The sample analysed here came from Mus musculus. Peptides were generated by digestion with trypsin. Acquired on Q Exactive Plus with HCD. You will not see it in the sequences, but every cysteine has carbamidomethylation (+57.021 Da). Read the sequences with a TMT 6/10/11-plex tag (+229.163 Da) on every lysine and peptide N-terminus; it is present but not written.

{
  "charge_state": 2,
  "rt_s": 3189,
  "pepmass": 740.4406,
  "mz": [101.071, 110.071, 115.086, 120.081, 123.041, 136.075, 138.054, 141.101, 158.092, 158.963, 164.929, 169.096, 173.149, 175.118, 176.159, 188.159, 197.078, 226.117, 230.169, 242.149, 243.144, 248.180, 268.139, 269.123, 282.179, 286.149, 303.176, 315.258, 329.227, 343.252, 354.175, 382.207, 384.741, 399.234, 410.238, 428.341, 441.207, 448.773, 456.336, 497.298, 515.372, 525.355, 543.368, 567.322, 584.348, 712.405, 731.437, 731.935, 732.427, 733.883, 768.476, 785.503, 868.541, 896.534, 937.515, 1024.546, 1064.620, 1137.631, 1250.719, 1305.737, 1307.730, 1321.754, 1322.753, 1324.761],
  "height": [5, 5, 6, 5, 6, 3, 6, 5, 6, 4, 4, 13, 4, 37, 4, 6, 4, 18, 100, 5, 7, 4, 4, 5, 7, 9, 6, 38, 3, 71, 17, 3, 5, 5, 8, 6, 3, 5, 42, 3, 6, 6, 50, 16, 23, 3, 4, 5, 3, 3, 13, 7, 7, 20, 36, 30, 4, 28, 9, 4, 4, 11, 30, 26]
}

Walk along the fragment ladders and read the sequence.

With m/z 740.4406 and charge 2+, the precursor has a neutral mass of 1478.867 Da.

With water plus a proton (19.018) as the starting point, the y ladder from the C-terminus reads:
y1 175.118: +156.100 = R
y2 303.176: +128.058 = Q
y? 584.348: +281.172 = an unread stretch
y? 712.405: +128.057 = Q
y? 937.515: +225.110 = possibly P + Q (order not shown)
y? 1024.546: +87.031 = S
y? 1137.631: +113.085 = L/I
Gap from the last y ion to MH+: 342.24 = L/I with the terminal +229.16

b ions, from the N-terminus, starting at a proton (1.007):
b1 343.252: +342.245 = L/I with the terminal +229.16
b2 456.336: +113.084 = L/I
b3 543.368: +87.032 = S
b5 768.476: +225.108 = possibly P + Q (order not shown)
b6 896.534: +128.058 = Q
b8 1064.620: +168.086 = possibly A + P (order not shown)
Final b -> MH+ less water: 397.24 = an unread stretch

Joining the ladders at b 1064.620 and y 303.176: 113.09 = L/I

What the steps support is LLS(225.108 Da)Q(168.086 Da)LQR; they leave the rest open. Each L may be isoleucine.

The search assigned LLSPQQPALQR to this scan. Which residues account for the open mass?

- PQ: calculated 225.111, observed 225.108
- PA: calculated 168.090, observed 168.086
Total: 1478.877 Da calculated, 1478.867 Da from the precursor.

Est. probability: 0.99
Fragment ions:
101.071	Q immonium
141.101	internal PA-CO
158.092	y_1-NH3
169.096	internal PA
175.118	y_1
226.117	internal PQ
230.169	tag ion
242.149	internal LQ
282.179	internal PAL
286.149	y_2-NH3
303.176	y_2
315.258	a_1
343.252	b_1
354.175	internal PQQ
399.234	y_3-NH3
410.238	internal QPAL
428.341	a_2
441.207	internal SPQQ
456.336	b_2
515.372	a_3
525.355	b_3-H2O
543.368	b_3
567.322	y_5-NH3
584.348	y_5
712.405	y_6
731.437	parent-H2O^2+
731.935	parent-NH3^2+
768.476	b_5
868.541	a_6
896.534	b_6
937.515	y_8
1024.546	y_9
1064.620	b_8
1137.631	y_10